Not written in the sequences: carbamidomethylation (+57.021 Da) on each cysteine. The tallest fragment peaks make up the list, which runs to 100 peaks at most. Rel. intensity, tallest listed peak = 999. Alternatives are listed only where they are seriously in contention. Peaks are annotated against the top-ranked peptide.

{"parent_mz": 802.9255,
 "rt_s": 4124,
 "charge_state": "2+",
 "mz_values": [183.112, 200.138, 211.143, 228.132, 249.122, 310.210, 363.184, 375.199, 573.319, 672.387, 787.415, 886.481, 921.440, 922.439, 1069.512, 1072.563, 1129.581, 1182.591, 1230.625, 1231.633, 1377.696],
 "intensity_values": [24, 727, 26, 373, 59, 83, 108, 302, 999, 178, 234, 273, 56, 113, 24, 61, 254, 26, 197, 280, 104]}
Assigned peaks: y5 (573.319); a2 (200.138); b2 (228.132); b3 (375.199); y11 isotope (1231.633); y8 (886.481); y7 (787.415); y11 (1230.625); y6 (672.387); y3 (363.184); y12 (1377.696); internal VPL (310.210); y9 (1072.563); internal FT (249.122); internal PL (211.143)
Interpretation: NLFTGWVDVPLSEK, 90%
Formula: C75H113N17O22
Calculated monoisotopic mass: 1603.8246 Da
Mass error: +7.4 ppm
Matched intensity: 89%
Backbone bonds with an ion: 8 of 13
Measured neutral mass: 1603.836 Da
Order not shown by the fragments: N1-L2, T4-G5, P10-L11, S12-K14

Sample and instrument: The enzyme used for digestion was trypsin. Recorded on Q Exactive.